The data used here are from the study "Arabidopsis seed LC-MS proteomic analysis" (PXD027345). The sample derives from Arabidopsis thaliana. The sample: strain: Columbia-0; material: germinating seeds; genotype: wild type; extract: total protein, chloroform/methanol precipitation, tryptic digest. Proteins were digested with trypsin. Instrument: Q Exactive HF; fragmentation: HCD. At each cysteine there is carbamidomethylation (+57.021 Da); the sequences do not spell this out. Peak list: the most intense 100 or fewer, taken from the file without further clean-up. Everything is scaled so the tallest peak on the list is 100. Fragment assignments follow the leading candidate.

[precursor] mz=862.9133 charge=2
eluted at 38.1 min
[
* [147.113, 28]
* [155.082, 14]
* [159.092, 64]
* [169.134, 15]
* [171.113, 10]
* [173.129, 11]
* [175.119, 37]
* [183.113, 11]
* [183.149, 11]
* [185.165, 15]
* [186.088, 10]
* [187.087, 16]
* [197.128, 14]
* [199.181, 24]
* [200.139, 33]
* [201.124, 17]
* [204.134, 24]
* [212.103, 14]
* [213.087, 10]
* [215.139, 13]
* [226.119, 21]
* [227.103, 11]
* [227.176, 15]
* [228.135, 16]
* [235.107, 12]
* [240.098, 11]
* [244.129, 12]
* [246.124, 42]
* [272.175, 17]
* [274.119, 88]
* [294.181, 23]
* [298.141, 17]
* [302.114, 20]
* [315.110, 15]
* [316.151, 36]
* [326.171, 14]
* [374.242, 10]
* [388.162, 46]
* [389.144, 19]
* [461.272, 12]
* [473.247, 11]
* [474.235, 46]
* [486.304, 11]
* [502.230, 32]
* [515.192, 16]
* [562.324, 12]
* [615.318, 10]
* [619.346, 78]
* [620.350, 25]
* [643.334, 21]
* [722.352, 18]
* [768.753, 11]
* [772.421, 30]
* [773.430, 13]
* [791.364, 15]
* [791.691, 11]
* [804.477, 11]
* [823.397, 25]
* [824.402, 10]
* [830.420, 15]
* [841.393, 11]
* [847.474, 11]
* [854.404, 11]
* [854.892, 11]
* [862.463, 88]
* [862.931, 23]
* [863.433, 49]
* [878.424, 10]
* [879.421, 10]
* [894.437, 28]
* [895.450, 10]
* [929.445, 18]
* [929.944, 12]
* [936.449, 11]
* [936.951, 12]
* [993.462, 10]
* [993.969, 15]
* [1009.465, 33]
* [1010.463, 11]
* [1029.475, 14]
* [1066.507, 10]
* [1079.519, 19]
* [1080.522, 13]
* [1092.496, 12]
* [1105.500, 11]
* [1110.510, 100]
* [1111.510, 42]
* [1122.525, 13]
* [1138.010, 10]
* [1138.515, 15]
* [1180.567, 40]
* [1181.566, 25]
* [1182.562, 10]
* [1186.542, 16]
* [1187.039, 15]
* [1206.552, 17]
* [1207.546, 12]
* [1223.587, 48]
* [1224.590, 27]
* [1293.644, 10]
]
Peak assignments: y(1) +K at 147.113; y(2) +G at 204.134; y(4) +GI at 374.242; y(5) +S at 461.272; y(6) +T at 562.324; y(7) +C at 722.352; y(8) +T at 823.397; y(9) +A at 894.437; y(10) +D at 1009.465; y(11) +T at 1110.510; y(12) +I at 1223.587; b(2) +LS at 201.124; b(3) +D at 316.151; b(4) +W at 502.230; b(5) +I at 615.318; y(11)-H2O at 1092.496; b(2)-H2O at 183.113; b(3)-H2O at 298.141; a(2) at 173.129; a(4) at 474.235; parent-NH3^2 at 854.404; internal GIG at 228.135; internal SDW at 389.144; immonium W at 159.092; y(8) 13C at 824.402; y(10) 13C at 1010.463; y(11) 13C at 1111.510; y(12) 13C at 1224.590
Suggested sequence: LSDWITDATCTSGIGK
Certainty: firm, 99%
Modifications: only the fixed ones | Calculated mass: 1723.8087 Da | Intensity explained: 34% | Bond coverage: 13 of 15 | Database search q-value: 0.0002 | Observed mass: 1723.812 Da | Order not fixed by the main ion series: L1-S2, G13-I14